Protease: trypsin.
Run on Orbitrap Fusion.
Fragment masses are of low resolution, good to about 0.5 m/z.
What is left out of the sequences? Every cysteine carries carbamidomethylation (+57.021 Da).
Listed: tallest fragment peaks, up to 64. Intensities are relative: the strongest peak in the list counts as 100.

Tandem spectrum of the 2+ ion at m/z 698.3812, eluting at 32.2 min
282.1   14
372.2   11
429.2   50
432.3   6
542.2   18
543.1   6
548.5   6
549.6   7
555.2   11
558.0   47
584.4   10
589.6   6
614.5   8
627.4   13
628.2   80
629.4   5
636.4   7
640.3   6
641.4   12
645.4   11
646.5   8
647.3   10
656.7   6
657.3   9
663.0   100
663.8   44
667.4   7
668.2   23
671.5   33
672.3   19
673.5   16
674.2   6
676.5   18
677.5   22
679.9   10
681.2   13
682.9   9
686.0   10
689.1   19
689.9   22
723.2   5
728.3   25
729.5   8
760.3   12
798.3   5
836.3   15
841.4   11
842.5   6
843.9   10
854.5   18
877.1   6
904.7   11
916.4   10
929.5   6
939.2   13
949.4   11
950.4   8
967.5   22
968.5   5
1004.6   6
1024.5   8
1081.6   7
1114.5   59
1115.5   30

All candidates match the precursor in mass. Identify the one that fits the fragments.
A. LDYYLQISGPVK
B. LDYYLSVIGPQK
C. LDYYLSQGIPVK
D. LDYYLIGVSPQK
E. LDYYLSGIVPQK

Answer: B

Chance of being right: 99%
Fragment assignments: y4 at 429.2, y7 at 728.3, b5 at 668.2, b8 at 967.5, b7 at 854.5, y5 at 542.2, b7-H2O at 836.3, y6 at 641.4, y8 at 841.4, b8-H2O at 949.4, b4 at 555.2, y3 at 372.2, y10++ at 584.4, b8-H2O iso1 at 950.4, y7 iso1 at 729.5, b9 at 1024.5, a5 at 640.3, y8 iso1 at 842.5, y5 iso1 at 543.1, y9 at 1004.6, b8 iso1 at 968.5